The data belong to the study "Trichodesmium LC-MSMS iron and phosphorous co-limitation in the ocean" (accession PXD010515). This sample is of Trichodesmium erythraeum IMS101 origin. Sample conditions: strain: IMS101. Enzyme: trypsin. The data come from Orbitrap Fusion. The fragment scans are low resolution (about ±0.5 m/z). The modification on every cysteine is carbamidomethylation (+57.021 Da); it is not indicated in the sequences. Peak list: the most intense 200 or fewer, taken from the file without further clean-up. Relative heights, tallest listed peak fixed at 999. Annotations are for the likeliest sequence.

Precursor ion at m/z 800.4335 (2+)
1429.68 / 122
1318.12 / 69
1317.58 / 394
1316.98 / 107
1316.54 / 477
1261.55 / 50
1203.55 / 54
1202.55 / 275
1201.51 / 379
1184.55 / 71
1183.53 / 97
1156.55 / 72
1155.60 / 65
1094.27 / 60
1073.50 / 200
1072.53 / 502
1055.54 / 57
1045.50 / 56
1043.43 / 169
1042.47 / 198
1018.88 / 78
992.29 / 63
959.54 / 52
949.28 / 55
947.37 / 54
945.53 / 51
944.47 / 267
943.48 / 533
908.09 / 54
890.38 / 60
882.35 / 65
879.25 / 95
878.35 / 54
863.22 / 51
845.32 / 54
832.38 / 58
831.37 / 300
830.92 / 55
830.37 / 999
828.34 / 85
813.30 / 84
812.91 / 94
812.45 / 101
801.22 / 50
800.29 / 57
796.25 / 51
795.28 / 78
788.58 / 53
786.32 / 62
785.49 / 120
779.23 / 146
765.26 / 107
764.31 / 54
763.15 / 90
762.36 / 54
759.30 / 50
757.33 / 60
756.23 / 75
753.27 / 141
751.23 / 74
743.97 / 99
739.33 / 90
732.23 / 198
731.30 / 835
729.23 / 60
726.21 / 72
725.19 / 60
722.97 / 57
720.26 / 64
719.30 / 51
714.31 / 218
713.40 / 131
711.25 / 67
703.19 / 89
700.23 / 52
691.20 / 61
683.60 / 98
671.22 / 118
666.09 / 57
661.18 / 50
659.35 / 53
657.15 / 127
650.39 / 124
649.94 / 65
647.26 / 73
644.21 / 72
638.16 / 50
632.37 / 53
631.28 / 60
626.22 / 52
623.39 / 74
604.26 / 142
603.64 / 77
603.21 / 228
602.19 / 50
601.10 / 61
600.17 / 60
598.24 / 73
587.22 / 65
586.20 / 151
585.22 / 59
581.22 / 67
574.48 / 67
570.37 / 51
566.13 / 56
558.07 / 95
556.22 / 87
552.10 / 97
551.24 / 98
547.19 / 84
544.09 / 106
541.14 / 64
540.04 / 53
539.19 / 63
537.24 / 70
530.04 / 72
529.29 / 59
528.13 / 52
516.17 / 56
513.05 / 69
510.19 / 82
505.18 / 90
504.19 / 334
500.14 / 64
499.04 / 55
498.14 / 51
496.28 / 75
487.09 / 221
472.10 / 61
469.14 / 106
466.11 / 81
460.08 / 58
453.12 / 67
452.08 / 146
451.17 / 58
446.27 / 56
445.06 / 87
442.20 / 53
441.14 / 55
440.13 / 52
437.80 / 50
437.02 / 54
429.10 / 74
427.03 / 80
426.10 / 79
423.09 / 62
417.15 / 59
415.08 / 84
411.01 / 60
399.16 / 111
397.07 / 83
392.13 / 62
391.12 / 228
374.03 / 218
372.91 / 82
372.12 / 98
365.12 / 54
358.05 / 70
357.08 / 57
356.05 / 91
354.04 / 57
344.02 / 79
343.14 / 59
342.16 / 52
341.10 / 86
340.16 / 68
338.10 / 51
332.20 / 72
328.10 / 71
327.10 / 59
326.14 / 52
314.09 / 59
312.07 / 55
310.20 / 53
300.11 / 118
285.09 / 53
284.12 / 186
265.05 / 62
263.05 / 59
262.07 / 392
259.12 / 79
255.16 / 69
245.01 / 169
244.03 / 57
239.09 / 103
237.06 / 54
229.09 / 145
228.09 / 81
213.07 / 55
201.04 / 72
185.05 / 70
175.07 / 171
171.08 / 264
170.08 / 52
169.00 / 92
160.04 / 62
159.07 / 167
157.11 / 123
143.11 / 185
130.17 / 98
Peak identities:
m/z 143.11: a2
m/z 157.11: y1-H2O
m/z 171.08: b2
m/z 175.07: y1
m/z 244.03: y2-H2O
m/z 245.01: y2-NH3
m/z 262.07: y2
m/z 284.12: b3
m/z 391.12: y3
m/z 392.13: y3 M+1
m/z 399.16: b4
m/z 504.19: y4
m/z 505.18: y4 M+1
m/z 510.19: b5-H2O
m/z 528.13: b5
m/z 585.22: y5-H2O
m/z 586.20: y5-NH3
m/z 587.22: y5-NH3 M+1
m/z 603.21: y5
m/z 657.15: b6
m/z 714.31: y6-NH3
m/z 731.30: y6
m/z 732.23: y6 M+1
m/z 830.37: y7
m/z 943.48: y8
m/z 944.47: y8 M+1
m/z 1055.54: y9-NH3
m/z 1072.53: y9
m/z 1073.50: y9 M+1
m/z 1183.53: y10-H2O
m/z 1201.51: y10
m/z 1202.55: y10 M+1
m/z 1316.54: y11
m/z 1429.68: y12
Interpretation: VAIDEELVQVLESR
Reliability: 99%
Runners-up: n/a
Mods: none; Molecular formula: C69H118N18O25; Calculated monoisotopic mass: 1598.8516 Da; Cleavages seen: 12 of 13; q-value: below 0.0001; Organism: Trichodesmium erythraeum; Neutral mass: 1598.852 Da